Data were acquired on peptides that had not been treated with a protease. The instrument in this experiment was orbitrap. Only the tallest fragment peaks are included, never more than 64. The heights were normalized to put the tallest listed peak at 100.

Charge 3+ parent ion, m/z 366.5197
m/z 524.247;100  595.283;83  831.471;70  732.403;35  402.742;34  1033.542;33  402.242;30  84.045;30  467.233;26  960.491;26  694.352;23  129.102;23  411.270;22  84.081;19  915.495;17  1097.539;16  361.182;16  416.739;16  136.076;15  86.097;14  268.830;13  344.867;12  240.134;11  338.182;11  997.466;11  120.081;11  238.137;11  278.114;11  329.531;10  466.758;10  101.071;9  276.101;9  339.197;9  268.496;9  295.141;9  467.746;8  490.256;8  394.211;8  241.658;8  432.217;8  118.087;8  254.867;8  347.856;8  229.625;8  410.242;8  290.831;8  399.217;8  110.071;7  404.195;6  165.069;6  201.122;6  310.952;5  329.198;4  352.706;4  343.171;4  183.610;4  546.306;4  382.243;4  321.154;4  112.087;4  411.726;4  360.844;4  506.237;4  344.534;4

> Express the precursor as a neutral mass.
Taking the proton mass 1.00728 off the m/z and then multiplying by 3 gives 1096.537 Da.

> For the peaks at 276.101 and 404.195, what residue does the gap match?
The residue matching the gap of 128.094 is lysine (K), residue mass 128.095.

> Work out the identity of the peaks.
y4 524.247
y5 595.283
imm E-18 84.045
y6 694.352
imm K-17 84.081
precursor 1097.539
imm Y 136.076
y2 338.182
imm Q 101.071
b2 276.101
b3 404.195
int(GER) 343.171
y2-17 321.154
imm R-17 112.087
y7^2+ 411.726
precursor-17^3+ 360.844
y4-18 506.237

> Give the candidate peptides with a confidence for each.
M[+15.9949]QKVAGERY - confident

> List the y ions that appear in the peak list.
y2, y4, y5, y6 and y7.

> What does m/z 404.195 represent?
Ion b3 is the peak at m/z 404.195: the first 3 residues (MQK), charge 1+.

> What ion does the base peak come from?
That peak, m/z 524.247, is y4: the last 4 residues (GERY), charge 1+.

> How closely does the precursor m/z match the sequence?
With a calculated m/z of 366.5185, the error comes to +3.4 ppm.